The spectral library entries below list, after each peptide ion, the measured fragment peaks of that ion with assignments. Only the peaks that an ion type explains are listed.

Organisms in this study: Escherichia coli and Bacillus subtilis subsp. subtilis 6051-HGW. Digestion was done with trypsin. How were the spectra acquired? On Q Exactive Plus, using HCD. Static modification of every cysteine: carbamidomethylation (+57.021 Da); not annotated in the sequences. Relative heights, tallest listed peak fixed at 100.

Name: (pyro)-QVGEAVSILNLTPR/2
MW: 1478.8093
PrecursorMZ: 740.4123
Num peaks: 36
102.0552 5 immonium E
175.1183 7 y1
183.1126 1 a2
187.0710 42 internal GE
201.0874 6 internal EA
201.1230 1 internal SI
211.1068 3 b2
228.1331 1 internal LN
240.1343 1 a3
255.1456 2 y2-NH3
258.1078 64 internal GEA
268.1294 4 b3
272.1710 28 y2
356.1929 1 y3-NH3
357.1765 1 internal VGEA
369.1762 6 a4
373.2185 23 y3
397.1707 33 b4
440.2102 1 a5
450.1963 6 b5-H2O
468.2079 53 b5
486.3013 5 y4
539.2792 6 a6
567.2765 17 b6
600.3457 18 y5
636.2966 7 b7-H2O
654.3042 4 b7
713.4290 33 y6
749.3796 5 b8-H2O
826.5118 16 y7
895.5323 3 y8-H2O
896.5096 2 y8-NH3
913.5434 100 y8
1012.6134 27 y9
1083.6495 14 y10
1107.6077 6 b11
Certainty: high

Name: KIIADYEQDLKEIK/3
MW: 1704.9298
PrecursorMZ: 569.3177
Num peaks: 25
84.0450 8 immonium E-H2O
84.0813 57 immonium K-NH3
86.0971 100 immonium L/I
101.0712 4 immonium Q
102.0555 14 immonium E
129.1023 57 y1-H2O
130.0864 9 y1-NH3
136.0758 16 immonium Y
147.1129 15 y1
225.1597 3 b2-NH3
242.1864 2 b2
260.1972 11 y2
300.1551 2 internal IAD
355.2697 3 b3
371.2301 3 y3-H2O
517.3327 4 y4
541.3352 3 b5
583.3061 7 y9(2+)
630.4135 2 y5
640.8199 3 y10(2+)
676.3369 4 y11(2+)
732.8804 4 y12(2+)
745.4404 3 y6
873.4937 4 y7
1002.5324 3 y8
Certainty: high

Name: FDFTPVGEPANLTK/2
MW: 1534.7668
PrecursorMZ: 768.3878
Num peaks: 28
120.0810 80 immonium F
129.1023 4 y1-H2O
147.1131 5 y1
169.1345 16 internal PV-CO
187.1434 13 internal LT-CO
197.1289 11 internal PV
215.1396 4 internal LT
221.1284 13 internal FT-CO
235.1081 15 a2
248.1598 4 y2
249.1230 14 internal FT
263.1027 31 b2
283.1394 3 internal PAN
346.1400 9 internal DFT-H2O
364.1498 13 internal DFT
383.1923 5 internal PVGE
392.1572 3 b3-H2O
410.1706 14 b3
493.2053 10 b4-H2O
511.2141 11 b4
513.2863 20 y10(2+)
563.8076 5 y11(2+)
643.3757 43 y6
759.3752 3 prec-H2O(2+)
829.4414 31 y8
1007.5374 3 y10-H2O
1025.5635 100 y10
1126.6047 10 y11
Certainty: high

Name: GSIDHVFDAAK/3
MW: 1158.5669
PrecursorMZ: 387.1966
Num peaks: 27
84.0816 26 immonium K-NH3
86.0971 100 immonium L/I
110.0717 23 immonium H
117.0664 20 a2
120.0812 10 immonium F
129.1025 58 y1-H2O
130.0869 20 y1-NH3
145.0609 9 b2
147.1131 29 y1
201.1239 11 y2-NH3
218.1506 4 y2
225.0975 3 internal DH-CO
229.1190 4 internal ID
237.1353 4 internal HV
253.0933 13 internal DH
289.1868 17 y3
352.1629 4 internal DHV
366.1786 4 internal IDH
394.2076 22 y7(2+)
404.2116 4 y4
442.7188 4 y8-H2O(2+)
451.7227 35 y8(2+)
465.2453 3 internal IDHV
508.2621 5 y9(2+)
551.2785 18 y5
650.3484 13 y6
902.4350 3 y8
Certainty: high

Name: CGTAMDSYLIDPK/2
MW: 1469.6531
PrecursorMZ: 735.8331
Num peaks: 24
129.1024 17 y1-H2O
130.0864 5 y1-NH3
133.0432 10 a1
147.1129 14 y1
190.0647 4 a2
218.0586 22 b2
226.1551 14 y2-H2O
244.1654 100 y2
301.0954 19 b3-H2O
319.1064 40 b3
359.1906 20 y3
366.1275 3 internal DSY
372.1325 13 b4-H2O
390.1437 10 b4
472.2802 3 y4
479.2130 4 internal DSYL
585.3619 3 y5
726.8281 6 prec-H2O(2+)
835.4482 16 y7
950.4786 25 y8
1081.5187 32 y9
1152.5601 27 y10
1209.4720 4 b11-H2O
1253.6019 10 y11
Certainty: high